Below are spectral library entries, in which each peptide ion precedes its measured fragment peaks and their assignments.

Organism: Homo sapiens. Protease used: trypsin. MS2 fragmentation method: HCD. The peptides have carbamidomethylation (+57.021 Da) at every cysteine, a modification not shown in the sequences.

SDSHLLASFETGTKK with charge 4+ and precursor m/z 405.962
101.071 2
102.055 31 imm. E
107.050 2
110.072 17 imm. H
112.087 6
115.051 7
115.087 2
120.081 100 imm. F
129.102 57 y1-H2O
129.112 2
130.050 2
130.065 6
130.086 12 y1-NH3
131.081 8 internal AS-CO
136.075 9
143.118 2
147.113 18 y1
157.061 20
157.133 2 internal LA-CO
159.076 6 internal AS
159.091 24
173.128 2
175.071 10 a2
175.119 14
183.124 5
183.149 2
185.127 2 internal LA
187.086 2
193.097 2
197.128 2
199.107 2
199.180 5 internal LL-CO
201.123 4
203.066 7 b2
207.112 18 internal SF-CO
212.139 4 internal TK-H2O
215.139 4
223.063 2
225.098 9 internal SH
227.175 4 internal LL
230.149 5 internal TK
233.164 4
235.107 7 internal SF
249.123 4 internal FE-CO
251.150 4 internal HL
261.159 4
267.665 6 y5(2+)
269.162 2
272.172 7
275.209 8 y2
277.118 6 internal FE
294.105 2
304.163 3
313.168 8
323.181 7 y6-H2O(2+)
328.117 4
329.192 2
338.180 8 internal SHL
340.124 6 internal DSH
348.703 4
363.637 2
376.255 2 y3
378.149 2
383.200 2
399.161 2 a4
409.146 4 b4-H2O
413.214 2
415.267 4 y4-H2O
425.215 2
427.155 10 b4
433.278 15 y4
440.229 4 y8-H2O(2+)
449.238 4 y8(2+)
451.268 4 internal SHLL
453.210 6 internal DSHL
484.756 2 y9(2+)
512.248 2 a5
516.313 6 y5-H2O
522.229 4 b5-H2O
522.303 4
534.324 32 y5
540.241 9 b5
542.245 5
566.292 7
591.325 4
599.349 5
609.335 6
611.273 2
635.318 2 b6-H2O
637.329 7
645.354 12 y6-H2O
653.322 5 b6
663.367 15 y6
706.353 7 b7-H2O
724.358 6 b7
793.387 7 b8-H2O
810.432 4 y7
811.400 4 b8
879.456 2 y8-H2O
897.454 4 y8
Confidence: 99%

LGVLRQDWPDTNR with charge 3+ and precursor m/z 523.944
101.071 19 imm. Q
102.055 17
110.071 23
112.087 7 imm. R-NH3
115.087 8
116.070 4
120.081 58
129.066 23
129.102 75
130.049 9
130.065 27
130.086 12
132.080 9
136.075 24
143.081 4
143.118 17 a2
147.076 7
147.113 19
155.081 8
157.133 12
158.092 9 y1-NH3
159.091 64 imm. W
170.060 3
171.076 7
171.112 21 b2
171.149 8
173.128 10
175.119 47 y1
177.003 8
185.091 11 internal PD-CO
185.127 4
185.164 8
187.087 4
197.128 8
199.180 20
200.102 9
200.138 9
201.123 14
213.086 9 internal PD
215.138 4
216.097 4 internal TN
226.118 10
227.175 7
242.150 6
244.164 8
253.165 10
262.150 3
270.183 9 b3
284.160 10
301.648 31 y5(2+)
316.150 7
355.160 3
372.187 8
373.183 4 y3-NH3
390.208 62 y3
400.230 26
405.235 17
460.285 8
462.249 13
470.773 18
472.846 4
473.179 8
505.236 35 y4
513.278 10 internal LRQD
515.258 4
530.304 4
577.276 14
585.259 7 y5-NH3
589.326 4
594.280 11 y9(2+)
602.288 100 y5
612.343 8
648.313 18
650.820 21 y10(2+)
669.368 24
677.376 13
693.326 4
700.357 22 y11(2+)
707.356 11
719.857 4 y12-H2O(2+)
720.350 9 y12-NH3(2+)
723.415 4
728.866 67 y12(2+)
747.380 14
763.353 16
782.451 57 b7
788.364 23 y6
789.389 8
820.432 9
827.446 4
848.369 4
850.380 16
855.437 8
860.461 8
863.428 7
864.414 4
921.410 11
968.531 14 b8
969.522 4
1067.514 9
Confidence: 99%

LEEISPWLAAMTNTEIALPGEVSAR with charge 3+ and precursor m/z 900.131
104.053 3 imm. M
120.081 7
129.103 5
136.076 9
147.113 5
157.134 4 internal LA-CO
159.092 3 imm. W
169.134 4
171.113 2
175.120 6 y1
185.129 5 internal LA
187.108 3 internal VS
197.129 3
201.124 3 internal IS
207.113 3
211.144 4 internal LP
215.103 8
215.140 10 a2
216.097 4 internal TN
229.155 2
233.092 4
235.108 9
242.150 2
243.134 16 b2
247.111 3
256.145 2 internal PW-CO
256.166 3 internal LAA
259.092 3 internal EE
284.140 3 internal PW
286.140 19 internal GEV
288.204 4
304.129 4
311.172 2
312.155 4
331.235 4
357.178 28
358.192 14 y7(2+)
359.183 3
372.177 21 b3
383.193 3 internal PGEV
397.224 5 internal PWL
424.220 2
428.215 4
430.303 2
432.258 5 y4
441.198 3
457.267 6 a4
459.209 3 internal EEIS
468.261 2 internal PWLA
470.262 6
476.194 6
485.262 7 b4
494.204 3
541.299 2
542.302 3
554.284 3 b5-H2O
572.294 8 b5
589.278 5
618.323 5 y6
626.330 4
655.341 2
656.345 3
670.341 4 y13-NH3(2+)
715.374 100 y7
726.860 8
768.398 3
779.400 3
828.458 22 y8
830.083 2
832.388 3
855.428 5 b7
857.457 5
926.471 5
929.527 3
930.538 5
968.512 7 b8
973.523 3
1012.580 17 y10
1013.494 3
1028.596 2
1029.605 6
1030.605 7
1039.545 5 b9
1110.586 4 b10
1115.516 3
1141.621 7 y11
1184.553 3
1199.707 4
1200.714 4
1241.622 3 b11
1255.725 2
1256.589 3
1256.730 11
1257.735 16
1327.768 11
1328.771 20
1356.705 3 y13
1441.868 5
1452.713 6
1457.752 3 y14
Confidence: 99%